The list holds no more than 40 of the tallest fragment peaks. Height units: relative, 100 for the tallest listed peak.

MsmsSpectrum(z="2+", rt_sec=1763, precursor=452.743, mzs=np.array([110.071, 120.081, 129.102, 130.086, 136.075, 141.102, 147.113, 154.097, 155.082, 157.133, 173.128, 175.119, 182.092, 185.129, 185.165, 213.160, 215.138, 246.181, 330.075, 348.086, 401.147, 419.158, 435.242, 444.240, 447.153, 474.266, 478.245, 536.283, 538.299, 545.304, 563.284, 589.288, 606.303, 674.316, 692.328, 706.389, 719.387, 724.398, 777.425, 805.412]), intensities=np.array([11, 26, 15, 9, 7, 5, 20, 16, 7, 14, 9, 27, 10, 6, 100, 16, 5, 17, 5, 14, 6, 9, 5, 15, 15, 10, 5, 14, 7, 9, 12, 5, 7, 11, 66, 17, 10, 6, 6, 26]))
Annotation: 147.113: y1, 246.181: y2, 563.284: y5, 692.328: y6, 805.412: y7, 213.160: b2, 129.102: y1-H2O, 130.086: y1-NH3, 674.316: y6-H2O, 185.165: a2, 330.075: internal ECD-H2O, 348.086: internal ECD, 447.153: internal ECDV
Peptide candidates:
1. VIECDVVK, probability 99%
Theoretical neutral mass: 903.4736 Da | Intensity explained: 54% | Bond coverage: 5 of 7 | Residues the ladder does not order: C4-V6

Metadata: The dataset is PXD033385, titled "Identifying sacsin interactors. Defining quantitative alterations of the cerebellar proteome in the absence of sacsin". Species in the dataset: Homo sapiens and Mus musculus. Protease used: trypsin. Precursors were fragmented using HCD.